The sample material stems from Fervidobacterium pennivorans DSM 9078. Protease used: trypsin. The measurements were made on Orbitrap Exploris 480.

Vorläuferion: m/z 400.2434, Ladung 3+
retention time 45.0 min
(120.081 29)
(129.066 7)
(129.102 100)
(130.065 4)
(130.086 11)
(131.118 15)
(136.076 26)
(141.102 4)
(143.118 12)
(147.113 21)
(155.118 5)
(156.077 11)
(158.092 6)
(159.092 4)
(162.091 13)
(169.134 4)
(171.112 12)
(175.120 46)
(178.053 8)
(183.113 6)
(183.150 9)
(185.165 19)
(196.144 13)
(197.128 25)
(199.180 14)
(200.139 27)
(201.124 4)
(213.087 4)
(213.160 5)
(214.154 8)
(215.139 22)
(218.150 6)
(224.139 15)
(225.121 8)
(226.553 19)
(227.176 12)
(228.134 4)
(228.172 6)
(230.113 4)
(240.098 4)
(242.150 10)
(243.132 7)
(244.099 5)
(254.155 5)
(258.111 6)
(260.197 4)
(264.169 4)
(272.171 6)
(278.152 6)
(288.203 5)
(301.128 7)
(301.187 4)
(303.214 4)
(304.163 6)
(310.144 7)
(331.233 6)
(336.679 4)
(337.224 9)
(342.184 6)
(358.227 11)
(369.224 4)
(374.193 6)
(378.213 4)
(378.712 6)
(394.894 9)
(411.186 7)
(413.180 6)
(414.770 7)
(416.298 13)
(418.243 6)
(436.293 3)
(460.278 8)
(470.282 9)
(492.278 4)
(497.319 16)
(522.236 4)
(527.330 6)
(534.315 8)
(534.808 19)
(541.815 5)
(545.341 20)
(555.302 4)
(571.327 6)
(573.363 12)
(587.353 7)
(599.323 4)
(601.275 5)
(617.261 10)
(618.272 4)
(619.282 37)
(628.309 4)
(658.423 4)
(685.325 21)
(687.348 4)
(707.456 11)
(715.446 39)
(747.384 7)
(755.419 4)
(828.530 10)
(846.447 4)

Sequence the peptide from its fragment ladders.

The precursor ion at m/z 400.2434 carries charge 3+, so its neutral mass is 1197.708 Da.

y ladder (C-terminus first), start = water + proton (19.018):
y1 147.113: +128.095 = K
y2 303.214: +156.101 = R
y3 416.298: +113.084 = L/I
y4 545.341: +129.043 = E
y5 658.423: +113.082 = L/I
y6 715.446: +57.023 = G
y7 828.530: +113.084 = L/I
Step from the final y ion to the whole peptide (MH+): 370.19 = an unresolved gap

From these steps alone: <gap 370.19>LGLELRK. Each L may be isoleucine.

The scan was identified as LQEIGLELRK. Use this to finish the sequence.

LQE accounts for the 370.19 gap (calc. 370.185).
Whole peptide: calculated 1197.708 Da, measured 1197.708.

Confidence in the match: 0.99
Ions assigned: y1-H2O (129.102) | y1-NH3 (130.086) | y1 (147.113) | y3-NH3++ (200.139) | a2 (214.154) | b2-H2O (224.139) | b2-NH3 (225.121) | b2 (242.150) | y4-H2O++ (264.169) | y2 (303.214) | y6++ (358.227) | y7++ (414.770) | y3 (416.298) | y8-H2O++ (470.282) | y4-H2O (527.330) | y9-H2O++ (534.315) | y9-NH3++ (534.808) | y4 (545.341) | y5 (658.423) | y6 (715.446) | y7 (828.530)